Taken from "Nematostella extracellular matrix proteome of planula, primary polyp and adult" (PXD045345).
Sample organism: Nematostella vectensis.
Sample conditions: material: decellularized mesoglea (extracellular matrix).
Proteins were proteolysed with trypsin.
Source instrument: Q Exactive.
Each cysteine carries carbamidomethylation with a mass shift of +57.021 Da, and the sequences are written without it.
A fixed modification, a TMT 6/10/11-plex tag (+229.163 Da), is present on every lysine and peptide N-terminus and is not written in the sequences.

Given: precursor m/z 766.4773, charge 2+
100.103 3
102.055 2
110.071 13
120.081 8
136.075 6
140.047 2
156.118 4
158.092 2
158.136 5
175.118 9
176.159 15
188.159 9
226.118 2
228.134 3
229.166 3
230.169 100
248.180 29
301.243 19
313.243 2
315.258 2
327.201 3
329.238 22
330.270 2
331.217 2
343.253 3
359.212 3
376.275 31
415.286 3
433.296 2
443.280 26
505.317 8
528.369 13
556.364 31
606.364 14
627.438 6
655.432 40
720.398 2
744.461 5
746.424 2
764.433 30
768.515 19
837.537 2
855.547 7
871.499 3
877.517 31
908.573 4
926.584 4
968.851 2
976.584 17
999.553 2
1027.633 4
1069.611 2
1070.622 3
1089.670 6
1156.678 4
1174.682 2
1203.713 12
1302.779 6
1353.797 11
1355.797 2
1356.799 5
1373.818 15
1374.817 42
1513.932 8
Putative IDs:
1. VNLVISATEK	99%
Theoretical neutral mass: 1530.9387 Da; Error: +0.9 ppm; Backbone bonds with an ion: 9 of 9; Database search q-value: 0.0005; Protein match: Glutamine-dependent NAD(+) synthetase (NEMVEDRAFT_v1g173435, A7SR86); Order not shown by the fragments: none
Matched peaks:
- 102.055: Imm-E
- 228.134: int. NL
- 230.169: tag ion
- 301.243: a1
- 327.201: int. NLV
- 329.238: b1
- 376.275: y1
- 415.286: a2
- 443.280: b2
- 505.317: y2
- 528.369: a3
- 556.364: b3
- 606.364: y3
- 627.438: a4
- 655.432: b4
- 746.424: y5-H2O
- 764.433: y5
- 768.515: b5
- 837.537: b6-H2O
- 855.547: b6
- 877.517: y6
- 908.573: b7-H2O
- 926.584: b7
- 976.584: y7
- 1027.633: b8
- 1089.670: y8
- 1156.678: b9
- 1203.713: y9